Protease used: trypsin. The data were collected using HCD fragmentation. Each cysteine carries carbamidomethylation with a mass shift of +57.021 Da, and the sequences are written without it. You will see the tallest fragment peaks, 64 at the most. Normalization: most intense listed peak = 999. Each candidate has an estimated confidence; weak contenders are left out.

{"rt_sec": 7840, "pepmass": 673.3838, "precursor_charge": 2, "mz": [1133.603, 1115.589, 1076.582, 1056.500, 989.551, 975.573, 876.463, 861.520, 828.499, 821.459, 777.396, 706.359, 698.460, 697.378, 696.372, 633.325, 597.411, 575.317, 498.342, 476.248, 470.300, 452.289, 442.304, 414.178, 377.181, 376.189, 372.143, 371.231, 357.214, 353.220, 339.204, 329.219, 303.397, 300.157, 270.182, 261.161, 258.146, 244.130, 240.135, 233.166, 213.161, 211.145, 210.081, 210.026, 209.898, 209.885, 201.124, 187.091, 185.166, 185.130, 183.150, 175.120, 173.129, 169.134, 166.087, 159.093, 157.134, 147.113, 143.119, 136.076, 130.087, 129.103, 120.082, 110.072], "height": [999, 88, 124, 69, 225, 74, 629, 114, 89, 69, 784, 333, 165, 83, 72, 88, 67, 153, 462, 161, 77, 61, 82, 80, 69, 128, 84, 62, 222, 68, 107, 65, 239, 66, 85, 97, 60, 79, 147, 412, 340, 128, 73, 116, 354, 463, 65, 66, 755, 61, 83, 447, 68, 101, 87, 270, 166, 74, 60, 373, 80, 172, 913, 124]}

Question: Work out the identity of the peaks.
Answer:
mz,ion
175.120,y_1
377.181,y_3
476.248,y_4
575.317,y_5
706.359,y_6
777.396,y_7
876.463,y_8
989.551,y_9
1076.582,y_10
1133.603,y_11
213.161,b_2
270.182,b_3
357.214,b_4
470.300,b_5
1115.589,y_11-H2O
339.204,b_4-H2O
452.289,b_5-H2O
185.166,a_2
329.219,a_4
442.304,a_5
173.129,internal-SL-CO
201.124,internal-SL
240.135,internal-GSL-H2O
244.130,internal-VGS
258.146,internal-GSL
371.231,internal-SLVA

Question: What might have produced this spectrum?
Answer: LVGSLVAMVVSDR (confidence 0.99)

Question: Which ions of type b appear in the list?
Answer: b2, b3, b4 and b5.

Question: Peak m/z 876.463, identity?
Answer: m/z 876.463 represents y_8, namely the last 8 residues (VAMVVSDR), charge 1+.

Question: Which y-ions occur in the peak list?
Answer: y1, y3, y4, y5, y6, y7, y8, y9, y10 and y11.

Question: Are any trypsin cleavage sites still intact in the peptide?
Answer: Zero missed sites.